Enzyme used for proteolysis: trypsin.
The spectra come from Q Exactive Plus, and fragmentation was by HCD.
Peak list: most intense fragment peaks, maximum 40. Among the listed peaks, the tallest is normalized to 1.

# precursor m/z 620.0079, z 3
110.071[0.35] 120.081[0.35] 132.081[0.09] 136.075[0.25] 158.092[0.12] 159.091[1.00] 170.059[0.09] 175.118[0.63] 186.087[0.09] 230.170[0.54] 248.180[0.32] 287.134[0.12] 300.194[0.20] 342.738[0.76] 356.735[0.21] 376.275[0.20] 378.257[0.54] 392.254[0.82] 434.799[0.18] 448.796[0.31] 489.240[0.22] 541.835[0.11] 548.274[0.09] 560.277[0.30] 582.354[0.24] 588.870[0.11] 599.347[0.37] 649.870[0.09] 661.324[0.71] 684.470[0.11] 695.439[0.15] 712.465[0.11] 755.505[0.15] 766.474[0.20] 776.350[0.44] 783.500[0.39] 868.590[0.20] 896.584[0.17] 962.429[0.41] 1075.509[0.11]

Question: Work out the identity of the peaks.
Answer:
m/z 175.118: y1+ +R
m/z 489.240: y4+ +GQE
m/z 560.277: y5+ +A
m/z 661.324: y6+ +T
m/z 776.350: y7+ +D
m/z 962.429: y8+ +W
m/z 1075.509: y9+ +I
m/z 300.194: b3++ +(+229.16)-RVN
m/z 712.465: b4+ +L
m/z 356.735: b4++
m/z 783.500: b5+ +A
m/z 392.254: b5++
m/z 896.584: b6+ +I
m/z 448.796: b6++
m/z 541.835: b7++ +W
m/z 599.347: b8++ +D
m/z 649.870: b9++ +T
m/z 158.092: y1-NH3+
m/z 287.134: y2-NH3+
m/z 582.354: b3-NH3+
m/z 695.439: b4-NH3+
m/z 766.474: b5-NH3+
m/z 684.470: a4+
m/z 755.505: a5+
m/z 868.590: a6+
m/z 186.087: GQ internal
m/z 159.091: immonium W
m/z 230.170: whole tag

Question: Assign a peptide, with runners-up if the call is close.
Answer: (+229.16)-RVNLAIWDTAGQER
Est. probability: 99%

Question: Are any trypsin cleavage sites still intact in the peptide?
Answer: Missed sites: 1, after R1.

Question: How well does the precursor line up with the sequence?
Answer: Using the theoretical m/z of 620.0093, one obtains an error of -2.2 ppm.

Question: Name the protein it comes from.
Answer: Ras-related protein Rab-21 (Rab21, P35282), residues 65 to 78.